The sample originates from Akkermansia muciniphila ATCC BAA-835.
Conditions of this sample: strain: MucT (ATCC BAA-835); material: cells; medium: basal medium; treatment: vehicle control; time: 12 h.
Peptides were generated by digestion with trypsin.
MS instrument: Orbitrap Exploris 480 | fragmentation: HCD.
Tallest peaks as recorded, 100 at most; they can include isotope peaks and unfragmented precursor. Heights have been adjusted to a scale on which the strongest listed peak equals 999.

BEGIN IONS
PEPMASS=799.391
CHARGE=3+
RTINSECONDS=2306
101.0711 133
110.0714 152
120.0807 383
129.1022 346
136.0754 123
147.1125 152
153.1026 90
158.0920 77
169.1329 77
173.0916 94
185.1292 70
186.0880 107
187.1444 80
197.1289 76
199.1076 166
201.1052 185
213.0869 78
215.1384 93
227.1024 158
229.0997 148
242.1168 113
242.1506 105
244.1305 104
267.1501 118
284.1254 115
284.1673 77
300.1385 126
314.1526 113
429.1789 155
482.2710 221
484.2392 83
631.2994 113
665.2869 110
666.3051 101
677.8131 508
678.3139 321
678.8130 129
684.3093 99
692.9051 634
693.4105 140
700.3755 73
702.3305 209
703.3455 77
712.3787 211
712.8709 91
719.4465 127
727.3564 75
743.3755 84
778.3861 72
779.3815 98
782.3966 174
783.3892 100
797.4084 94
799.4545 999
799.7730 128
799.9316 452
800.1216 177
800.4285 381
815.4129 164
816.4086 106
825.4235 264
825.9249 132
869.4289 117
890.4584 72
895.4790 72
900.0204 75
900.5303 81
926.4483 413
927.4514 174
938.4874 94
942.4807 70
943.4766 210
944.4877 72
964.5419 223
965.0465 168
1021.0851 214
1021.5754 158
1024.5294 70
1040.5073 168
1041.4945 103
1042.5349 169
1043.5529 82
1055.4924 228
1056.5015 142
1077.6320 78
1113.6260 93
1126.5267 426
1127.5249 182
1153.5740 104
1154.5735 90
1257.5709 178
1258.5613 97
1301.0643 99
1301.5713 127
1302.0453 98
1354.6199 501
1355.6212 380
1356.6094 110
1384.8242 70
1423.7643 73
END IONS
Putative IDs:
- ASTLEEALQVPMAEGSTEEYIK (99%)
Formula: C103H166N24O39S
Bond coverage: 12 of 21
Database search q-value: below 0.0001
Taxon: Akkermansia muciniphila
Order not shown by the fragments: A1-E6, T17-I21
Peak annotations: [(101.07, "Imm-Q"), (129.10, "y1-H2O"), (136.08, "Imm-Y"), (147.11, "y1"), (242.12, "b3-H2O"), (300.14, "int PMA"), (429.18, "int PMAE"), (484.24, "b5-H2O"), (631.30, "b6"), (677.81, "y12++"), (678.31, "y12++ isotope"), (678.81, "y12++ 2nd isotope"), (684.31, "b7-H2O"), (702.33, "b7"), (727.36, "y13++"), (782.40, "y6"), (797.41, "b8-H2O"), (815.41, "b8"), (869.43, "y7"), (926.45, "y8"), (927.45, "y8 isotope"), (943.48, "b9"), (944.49, "b9 isotope"), (1024.53, "b10-H2O"), (1042.53, "b10"), (1055.49, "y9"), (1056.50, "y9 isotope"), (1126.53, "y10"), (1127.52, "y10 isotope"), (1257.57, "y11"), (1354.62, "y12"), (1355.62, "y12 isotope")]